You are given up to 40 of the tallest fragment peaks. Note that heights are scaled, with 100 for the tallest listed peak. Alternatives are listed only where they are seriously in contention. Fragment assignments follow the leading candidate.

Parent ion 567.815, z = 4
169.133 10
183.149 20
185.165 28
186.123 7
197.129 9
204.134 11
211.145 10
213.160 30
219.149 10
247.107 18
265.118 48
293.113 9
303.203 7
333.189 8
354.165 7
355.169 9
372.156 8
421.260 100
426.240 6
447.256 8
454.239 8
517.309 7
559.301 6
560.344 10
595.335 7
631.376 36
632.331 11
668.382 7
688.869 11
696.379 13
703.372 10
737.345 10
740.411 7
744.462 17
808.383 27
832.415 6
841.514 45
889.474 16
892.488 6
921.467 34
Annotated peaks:
204.134: y2 +GK
303.203: y3 +V
632.331: y11(2+)
688.869: y12(2+) +I
595.335: b5
696.379: b6 +T
186.123: y2-H2O
631.376: y6-NH3
668.382: a6
Call: LNRPNTPVIYSNNHVFVVGK, 0.90
Molecular formula: C103H162N30O28
Matched intensity: 17%
Bonds covered: 6 of 19
Measured neutral mass: 2267.231 Da
Order not fixed by the main ion series: L1-N5, P7-V8, Y10-V17, G19-K20

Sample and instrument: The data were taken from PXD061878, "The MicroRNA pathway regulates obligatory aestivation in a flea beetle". organism=Psylliodes chrysocephalus. Sample conditions: material: whole body, adult females (pool of 4). Proteolytic enzyme: trypsin. Recorded with HCD fragmentation (instrument: Q Exactive).